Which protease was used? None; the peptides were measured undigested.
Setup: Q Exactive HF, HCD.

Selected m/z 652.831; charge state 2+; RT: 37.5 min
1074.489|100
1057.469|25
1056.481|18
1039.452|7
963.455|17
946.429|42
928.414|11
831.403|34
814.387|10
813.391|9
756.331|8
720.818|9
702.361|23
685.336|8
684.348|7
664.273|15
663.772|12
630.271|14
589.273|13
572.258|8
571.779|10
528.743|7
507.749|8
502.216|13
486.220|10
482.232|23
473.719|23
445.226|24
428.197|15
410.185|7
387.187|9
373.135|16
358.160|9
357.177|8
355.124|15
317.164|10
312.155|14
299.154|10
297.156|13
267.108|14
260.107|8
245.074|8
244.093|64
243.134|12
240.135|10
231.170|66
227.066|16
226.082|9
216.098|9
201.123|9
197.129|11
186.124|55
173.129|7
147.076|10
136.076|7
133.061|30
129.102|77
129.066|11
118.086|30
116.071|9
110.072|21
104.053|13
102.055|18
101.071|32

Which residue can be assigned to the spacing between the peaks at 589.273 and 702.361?
Measured gap 113.088 versus residue mass 113.084: a match to leucine or isoleucine (L/I).

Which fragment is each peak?
Q immonium: 101.07
E immonium: 102.06
M immonium: 104.05
y1: 118.09
internal SL-CO: 173.13
b2: 186.12
internal SL: 201.12
internal DQ-CO: 216.10
y2: 231.17
internal LE: 243.13
internal DQ: 244.09
internal MQ: 260.11
b3-H2O: 299.15
b3: 317.16
internal EDQ-H2O: 355.12
internal DQI: 357.18
internal LED: 358.16
internal EDQ: 373.14
internal GSLE: 387.19
b4-NH3: 428.20
b4: 445.23
b9(2+): 473.72
internal LEDQ: 486.22
b10-H2O(2+): 528.74
b6: 589.27
b7-H2O: 684.35
b7-NH3: 685.34
b7: 702.36
b8-H2O: 813.39
b8: 831.40
b9-H2O: 928.41
b9: 946.43
b10-H2O: 1056.48
b10-NH3: 1057.47
b10: 1074.49

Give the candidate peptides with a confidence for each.
GKMQGSLEDQIV, probability 0.99

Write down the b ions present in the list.
b2, b3, b4, b6, b7, b8, b9 and b10.